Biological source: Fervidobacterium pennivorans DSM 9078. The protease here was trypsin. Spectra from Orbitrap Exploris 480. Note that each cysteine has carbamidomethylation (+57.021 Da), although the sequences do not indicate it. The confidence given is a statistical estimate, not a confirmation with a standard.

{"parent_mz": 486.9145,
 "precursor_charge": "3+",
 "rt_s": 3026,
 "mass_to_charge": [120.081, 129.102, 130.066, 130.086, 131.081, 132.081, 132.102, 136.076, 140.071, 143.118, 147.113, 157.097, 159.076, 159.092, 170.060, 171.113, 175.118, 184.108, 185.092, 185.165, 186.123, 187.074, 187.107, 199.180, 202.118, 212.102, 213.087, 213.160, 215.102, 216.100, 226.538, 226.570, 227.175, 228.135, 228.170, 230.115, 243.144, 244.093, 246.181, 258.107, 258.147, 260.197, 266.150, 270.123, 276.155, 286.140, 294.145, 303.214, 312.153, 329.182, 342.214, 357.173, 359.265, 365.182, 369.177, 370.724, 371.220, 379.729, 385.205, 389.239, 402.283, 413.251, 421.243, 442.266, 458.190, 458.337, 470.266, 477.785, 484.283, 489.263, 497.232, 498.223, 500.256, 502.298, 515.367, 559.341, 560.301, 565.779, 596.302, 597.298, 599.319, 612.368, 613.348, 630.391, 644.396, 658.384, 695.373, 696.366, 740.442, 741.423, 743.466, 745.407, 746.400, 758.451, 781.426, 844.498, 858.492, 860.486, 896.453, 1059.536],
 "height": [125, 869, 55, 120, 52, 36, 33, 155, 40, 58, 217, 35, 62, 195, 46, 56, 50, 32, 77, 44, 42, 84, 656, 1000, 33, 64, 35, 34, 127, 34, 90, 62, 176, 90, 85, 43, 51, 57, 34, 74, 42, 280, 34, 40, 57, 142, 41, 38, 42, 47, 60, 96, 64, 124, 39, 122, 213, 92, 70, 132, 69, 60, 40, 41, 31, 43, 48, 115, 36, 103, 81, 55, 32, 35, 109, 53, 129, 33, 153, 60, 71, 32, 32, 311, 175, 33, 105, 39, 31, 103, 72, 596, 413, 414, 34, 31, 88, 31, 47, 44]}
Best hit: TGGLAYDKEFMVK 90%
Modifications: none | Elemental formula: C66H103N15O20S | Bond coverage: 7 of 12 | Cleavage: one end was not made by the enzyme | Order taken from the database: T1-G2, A5-Y6, K8-M11
Peak annotations: 147.113 is y1 | 246.181 is y2 | 781.426 is y6 | 896.453 is y7 | 565.779 is y9^2 | 159.076 is b2 | 216.100 is b3 | 329.182 is b4 | 129.102 is y1-H2O | 130.086 is y1-NH3 | 228.170 is y2-H2O | 131.081 is a2 | 120.081 is imm F | 136.076 is imm Y